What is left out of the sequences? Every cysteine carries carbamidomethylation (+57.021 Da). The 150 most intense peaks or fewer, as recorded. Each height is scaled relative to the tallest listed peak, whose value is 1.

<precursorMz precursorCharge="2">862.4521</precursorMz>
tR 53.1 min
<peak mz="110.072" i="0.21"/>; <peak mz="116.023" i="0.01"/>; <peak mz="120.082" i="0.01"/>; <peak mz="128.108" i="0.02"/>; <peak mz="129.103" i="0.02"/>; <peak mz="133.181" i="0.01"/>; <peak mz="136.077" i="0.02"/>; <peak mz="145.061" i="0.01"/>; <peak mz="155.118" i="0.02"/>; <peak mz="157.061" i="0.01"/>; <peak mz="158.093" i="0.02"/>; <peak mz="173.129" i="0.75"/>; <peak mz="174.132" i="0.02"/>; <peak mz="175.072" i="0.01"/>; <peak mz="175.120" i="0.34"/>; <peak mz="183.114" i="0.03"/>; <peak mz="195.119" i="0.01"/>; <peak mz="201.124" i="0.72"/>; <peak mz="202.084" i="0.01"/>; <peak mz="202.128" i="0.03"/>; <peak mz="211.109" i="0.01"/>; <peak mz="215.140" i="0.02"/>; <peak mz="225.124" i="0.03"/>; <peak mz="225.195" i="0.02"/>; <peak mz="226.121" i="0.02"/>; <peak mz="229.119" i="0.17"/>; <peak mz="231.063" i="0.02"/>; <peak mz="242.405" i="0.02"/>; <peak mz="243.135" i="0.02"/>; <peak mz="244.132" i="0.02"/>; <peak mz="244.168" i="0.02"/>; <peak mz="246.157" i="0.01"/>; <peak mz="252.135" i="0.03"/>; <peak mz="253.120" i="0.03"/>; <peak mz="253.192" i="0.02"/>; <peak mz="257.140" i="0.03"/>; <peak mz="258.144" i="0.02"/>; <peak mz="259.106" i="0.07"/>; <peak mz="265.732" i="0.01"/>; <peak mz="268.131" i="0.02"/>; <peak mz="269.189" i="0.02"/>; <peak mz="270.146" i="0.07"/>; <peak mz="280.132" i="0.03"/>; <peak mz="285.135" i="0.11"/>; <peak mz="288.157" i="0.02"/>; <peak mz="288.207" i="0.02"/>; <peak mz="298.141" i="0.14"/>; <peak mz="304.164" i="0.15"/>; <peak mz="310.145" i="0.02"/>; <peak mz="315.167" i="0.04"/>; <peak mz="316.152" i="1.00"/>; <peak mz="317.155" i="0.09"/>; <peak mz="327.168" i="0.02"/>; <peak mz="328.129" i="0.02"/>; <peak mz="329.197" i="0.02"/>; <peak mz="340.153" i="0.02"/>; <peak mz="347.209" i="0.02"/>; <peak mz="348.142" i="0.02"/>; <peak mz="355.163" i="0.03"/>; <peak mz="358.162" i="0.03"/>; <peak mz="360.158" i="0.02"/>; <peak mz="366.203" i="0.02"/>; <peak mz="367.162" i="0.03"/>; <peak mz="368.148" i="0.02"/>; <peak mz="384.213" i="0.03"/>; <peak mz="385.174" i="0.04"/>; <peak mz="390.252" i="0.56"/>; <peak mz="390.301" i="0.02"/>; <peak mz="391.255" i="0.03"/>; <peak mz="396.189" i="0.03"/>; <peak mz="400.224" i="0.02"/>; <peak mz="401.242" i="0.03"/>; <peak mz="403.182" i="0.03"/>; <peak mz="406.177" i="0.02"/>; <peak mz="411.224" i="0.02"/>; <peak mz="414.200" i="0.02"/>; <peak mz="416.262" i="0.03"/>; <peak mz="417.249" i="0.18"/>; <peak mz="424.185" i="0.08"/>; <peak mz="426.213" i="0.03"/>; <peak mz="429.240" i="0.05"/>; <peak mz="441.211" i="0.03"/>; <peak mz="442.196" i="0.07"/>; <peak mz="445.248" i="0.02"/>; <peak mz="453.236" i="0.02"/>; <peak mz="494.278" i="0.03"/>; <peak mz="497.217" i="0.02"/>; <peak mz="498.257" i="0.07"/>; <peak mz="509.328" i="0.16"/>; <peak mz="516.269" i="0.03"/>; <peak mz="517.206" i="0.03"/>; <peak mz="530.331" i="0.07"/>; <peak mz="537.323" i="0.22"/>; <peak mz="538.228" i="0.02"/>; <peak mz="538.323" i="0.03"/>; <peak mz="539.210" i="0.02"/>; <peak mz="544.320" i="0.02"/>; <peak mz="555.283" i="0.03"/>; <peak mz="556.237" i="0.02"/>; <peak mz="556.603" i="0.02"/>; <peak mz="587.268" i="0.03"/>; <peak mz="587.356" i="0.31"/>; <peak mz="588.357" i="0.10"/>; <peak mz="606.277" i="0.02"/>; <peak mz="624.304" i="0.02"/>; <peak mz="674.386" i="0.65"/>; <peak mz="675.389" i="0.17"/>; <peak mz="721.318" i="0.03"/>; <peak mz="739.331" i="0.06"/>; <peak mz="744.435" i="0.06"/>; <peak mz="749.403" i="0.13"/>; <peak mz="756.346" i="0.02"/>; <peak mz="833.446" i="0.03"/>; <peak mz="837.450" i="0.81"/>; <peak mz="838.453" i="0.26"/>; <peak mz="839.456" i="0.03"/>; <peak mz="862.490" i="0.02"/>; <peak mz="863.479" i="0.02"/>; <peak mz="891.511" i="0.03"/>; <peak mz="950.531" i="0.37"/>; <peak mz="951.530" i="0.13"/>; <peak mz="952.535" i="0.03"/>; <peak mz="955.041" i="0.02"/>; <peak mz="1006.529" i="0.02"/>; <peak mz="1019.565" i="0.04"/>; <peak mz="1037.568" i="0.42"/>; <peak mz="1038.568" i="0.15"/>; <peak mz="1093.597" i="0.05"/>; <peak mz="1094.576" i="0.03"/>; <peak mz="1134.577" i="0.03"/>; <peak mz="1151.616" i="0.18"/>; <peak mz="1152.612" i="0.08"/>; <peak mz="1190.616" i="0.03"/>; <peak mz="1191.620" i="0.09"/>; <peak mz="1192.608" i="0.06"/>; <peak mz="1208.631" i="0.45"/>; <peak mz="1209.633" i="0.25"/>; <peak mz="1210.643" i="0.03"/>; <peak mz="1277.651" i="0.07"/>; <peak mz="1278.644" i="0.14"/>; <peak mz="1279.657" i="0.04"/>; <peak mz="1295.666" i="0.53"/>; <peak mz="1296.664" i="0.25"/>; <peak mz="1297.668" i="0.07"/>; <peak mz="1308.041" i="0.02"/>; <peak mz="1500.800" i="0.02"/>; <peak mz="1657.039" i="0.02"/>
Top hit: SLDLSGNSLYSGLLER
Confidence in the match: 0.99
Molecular formula: C74H122N20O27; Monoisotopic mass: 1722.8788 Da; Precursor mass error: +6.3 ppm; Cleavages seen: 14 of 15; Taxon: Homo sapiens; Observed mass: 1722.890 Da
Marked peaks: 136.077: imm(Y) | 145.061: internal SG | 158.093: y1-NH3 | 173.129: a2 | 174.132: a2 isotope | 175.120: y1 | 183.114: b2-H2O | 201.124: b2 | 202.084: internal NS | 202.128: b2 isotope | 215.140: internal LE-CO | 225.124: internal LE-H2O | 229.119: internal LD | 243.135: internal LE | 258.144: internal LSG | 259.106: internal SGN | 288.157: a3 | 298.141: b3-H2O | 304.164: y2 | 315.167: internal NSL | 316.152: b3 | 317.155: b3 isotope | 400.224: y3-NH3 | 401.242: a4 | 411.224: b4-H2O | 417.249: y3 | 429.240: b4 | 498.257: b5-H2O | 516.269: b5 | 530.331: y4 | 555.283: b6-H2O | 587.356: y5 | 588.357: y5 isotope | 674.386: y6 | 675.389: y6 isotope | 837.450: y7 | 838.453: y7 isotope | 839.456: y7 2nd isotope | 950.531: y8 | 951.530: y8 isotope | 952.535: y8 2nd isotope | 1019.565: y9-H2O | 1037.568: y9 | 1038.568: y9 isotope | 1134.577: y10-NH3 | 1151.616: y10 | 1152.612: y10 isotope | 1190.616: y11-H2O | 1208.631: y11 | 1209.633: y11 isotope | 1210.643: y11 2nd isotope | 1277.651: y12-H2O | 1278.644: y12-NH3 | 1279.657: y12-NH3 isotope | 1295.666: y12 | 1296.664: y12 isotope | 1297.668: y12 2nd isotope

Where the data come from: The analysed material came from Homo sapiens. These are HCD spectra.